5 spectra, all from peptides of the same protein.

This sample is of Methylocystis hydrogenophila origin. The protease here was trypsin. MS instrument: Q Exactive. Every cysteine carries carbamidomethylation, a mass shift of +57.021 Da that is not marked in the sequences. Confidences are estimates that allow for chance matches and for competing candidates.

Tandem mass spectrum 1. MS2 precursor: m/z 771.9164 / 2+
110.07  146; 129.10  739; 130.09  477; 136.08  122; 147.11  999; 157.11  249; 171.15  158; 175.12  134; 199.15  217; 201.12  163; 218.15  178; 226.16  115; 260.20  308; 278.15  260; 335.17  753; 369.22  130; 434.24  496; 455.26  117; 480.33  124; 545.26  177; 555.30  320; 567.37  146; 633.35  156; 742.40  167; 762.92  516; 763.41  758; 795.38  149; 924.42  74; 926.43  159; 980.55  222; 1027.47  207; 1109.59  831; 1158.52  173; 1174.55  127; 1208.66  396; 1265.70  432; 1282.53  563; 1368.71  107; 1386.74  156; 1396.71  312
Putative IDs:
#1 RPLLSPSTGAEVGMK, probability 99%
Assigned peaks:
m/z 129.10: y1-H2O
m/z 130.09: y1-NH3
m/z 147.11: y1
m/z 201.12: internal-LS
m/z 278.15: y2
m/z 335.17: y3
m/z 434.24: y4
m/z 455.26: b9^2
m/z 480.33: b4
m/z 555.30: b11^2
m/z 567.37: b5
m/z 633.35: b13^2
m/z 762.92: prec-H2O^2
m/z 763.41: prec-NH3^2
m/z 980.55: b10
m/z 1109.59: b11
m/z 1208.66: b12
m/z 1265.70: b13
m/z 1368.71: y14-H2O
m/z 1386.74: y14
m/z 1396.71: b14

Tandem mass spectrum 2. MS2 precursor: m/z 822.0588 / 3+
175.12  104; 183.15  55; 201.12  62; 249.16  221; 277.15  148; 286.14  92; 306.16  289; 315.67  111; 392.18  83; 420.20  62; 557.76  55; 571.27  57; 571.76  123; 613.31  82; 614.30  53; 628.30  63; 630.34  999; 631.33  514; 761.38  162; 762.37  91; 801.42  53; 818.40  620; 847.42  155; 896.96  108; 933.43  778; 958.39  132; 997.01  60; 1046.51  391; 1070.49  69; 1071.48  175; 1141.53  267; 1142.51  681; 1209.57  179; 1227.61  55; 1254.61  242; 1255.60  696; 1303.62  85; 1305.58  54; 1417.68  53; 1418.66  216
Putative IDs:
#1 GFDLDHGTDLALYLDGMPINMR, probability 99%
Assigned peaks:
m/z 175.12: y1
m/z 249.16: internal-LY-CO
m/z 277.15: internal-LY
m/z 286.14: internal-LDG
m/z 306.16: y2
m/z 315.67: y5^2
m/z 392.18: internal-YLD
m/z 420.20: y3
m/z 571.76: b11^2
m/z 613.31: y5-NH3
m/z 628.30: b12^2
m/z 630.34: y5
m/z 761.38: y6
m/z 818.40: y7
m/z 933.43: y8
m/z 958.39: b9
m/z 1046.51: y9
m/z 1071.48: b10
m/z 1142.51: b11
m/z 1209.57: y10
m/z 1255.60: b12
m/z 1418.66: b13

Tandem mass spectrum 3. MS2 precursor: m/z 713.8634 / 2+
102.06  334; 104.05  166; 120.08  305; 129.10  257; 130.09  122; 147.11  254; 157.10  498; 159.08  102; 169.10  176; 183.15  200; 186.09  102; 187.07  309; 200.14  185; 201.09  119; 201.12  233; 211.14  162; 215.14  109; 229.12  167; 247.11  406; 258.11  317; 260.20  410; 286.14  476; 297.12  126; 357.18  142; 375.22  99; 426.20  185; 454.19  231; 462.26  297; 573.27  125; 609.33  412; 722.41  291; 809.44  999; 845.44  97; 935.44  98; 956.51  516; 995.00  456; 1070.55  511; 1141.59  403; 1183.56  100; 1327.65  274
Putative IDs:
#1 VGEANFSLFSDIK, probability 99%
Assigned peaks:
m/z 102.06: imm. E
m/z 120.08: imm. F
m/z 129.10: a2
m/z 130.09: y1-NH3
m/z 147.11: y1
m/z 157.10: b2
m/z 159.08: internal-GE-CO
m/z 186.09: internal-AN
m/z 187.07: internal-GE
m/z 201.09: internal-EA
m/z 201.12: internal-SL
m/z 229.12: internal-DI
m/z 258.11: internal-GEA
m/z 260.20: y2
m/z 286.14: b3
m/z 357.18: b4
m/z 375.22: y3
m/z 454.19: b5-NH3
m/z 462.26: y4
m/z 609.33: y5
m/z 722.41: y6
m/z 809.44: y7
m/z 956.51: y8
m/z 1070.55: y9
m/z 1141.59: y10
m/z 1327.65: y12

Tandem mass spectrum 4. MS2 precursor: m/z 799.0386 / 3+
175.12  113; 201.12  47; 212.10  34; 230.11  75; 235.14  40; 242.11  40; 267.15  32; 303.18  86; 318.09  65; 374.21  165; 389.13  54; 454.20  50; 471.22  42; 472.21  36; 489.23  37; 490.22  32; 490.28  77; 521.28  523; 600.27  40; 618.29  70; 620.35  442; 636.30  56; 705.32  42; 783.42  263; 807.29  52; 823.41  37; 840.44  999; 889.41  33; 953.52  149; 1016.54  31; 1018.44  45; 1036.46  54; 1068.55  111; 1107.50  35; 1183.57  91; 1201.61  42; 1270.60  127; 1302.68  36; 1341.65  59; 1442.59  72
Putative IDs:
#1 GTTQTFSTTEASDDLGYVFAQR, probability 99%
Assigned peaks:
m/z 175.12: y1
m/z 212.10: internal-TQ-H2O
m/z 230.11: internal-TQ
m/z 242.11: b3-H2O
m/z 303.18: y2
m/z 318.09: internal-SDD
m/z 374.21: y3
m/z 389.13: internal-ASDD
m/z 471.22: b5-H2O
m/z 489.23: b5
m/z 521.28: y4
m/z 618.29: b6-H2O
m/z 620.35: y5
m/z 636.30: b6
m/z 705.32: b7-H2O
m/z 783.42: y6
m/z 823.41: y7-NH3
m/z 840.44: y7
m/z 953.52: y8
m/z 1036.46: b10-H2O
m/z 1068.55: y9
m/z 1107.50: b11-H2O
m/z 1183.57: y10
m/z 1270.60: y11
m/z 1341.65: y12
m/z 1442.59: b14

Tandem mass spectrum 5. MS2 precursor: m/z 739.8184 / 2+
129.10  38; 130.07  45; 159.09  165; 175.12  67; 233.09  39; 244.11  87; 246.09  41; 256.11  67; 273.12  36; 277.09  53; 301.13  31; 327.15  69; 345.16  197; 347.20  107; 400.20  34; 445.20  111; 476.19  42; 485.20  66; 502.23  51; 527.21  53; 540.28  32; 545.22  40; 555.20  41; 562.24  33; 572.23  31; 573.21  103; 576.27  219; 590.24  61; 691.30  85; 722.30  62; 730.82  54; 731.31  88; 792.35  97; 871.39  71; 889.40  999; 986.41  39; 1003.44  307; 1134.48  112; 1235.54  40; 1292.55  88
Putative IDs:
#1 WGTMNPTDGGDATR, probability 99%
Assigned peaks:
m/z 159.09: imm. W
m/z 175.12: y1
m/z 233.09: internal-TM
m/z 244.11: b2
m/z 246.09: internal-MN
m/z 327.15: b3-H2O
m/z 345.16: b3
m/z 347.20: y3
m/z 445.20: y9^2
m/z 476.19: b4
m/z 502.23: y10^2
m/z 562.24: a5
m/z 572.23: b5-H2O
m/z 573.21: b5-NH3
m/z 576.27: y6
m/z 590.24: b5
m/z 691.30: y7
m/z 730.82: prec-H2O^2
m/z 731.31: prec-NH3^2
m/z 792.35: y8
m/z 871.39: y9-H2O
m/z 889.40: y9
m/z 986.41: y10-NH3
m/z 1003.44: y10
m/z 1134.48: y11
m/z 1292.55: y13

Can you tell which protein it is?
TonB-dependent receptor (EHO51_18565, A0A3G8MAD8, Methylocystis rosea).

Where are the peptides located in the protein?
GFDLDHGTDLALYLDGMPINMR (138-159), WGTMNPTDGGDATR (306-319), VGEANFSLFSDIK (425-437), GTTQTFSTTEASDDLGYVFAQR (531-552), RPLLSPSTGAEVGMK (553-567).

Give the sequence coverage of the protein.
10% coverage, from 86 of 822 residues.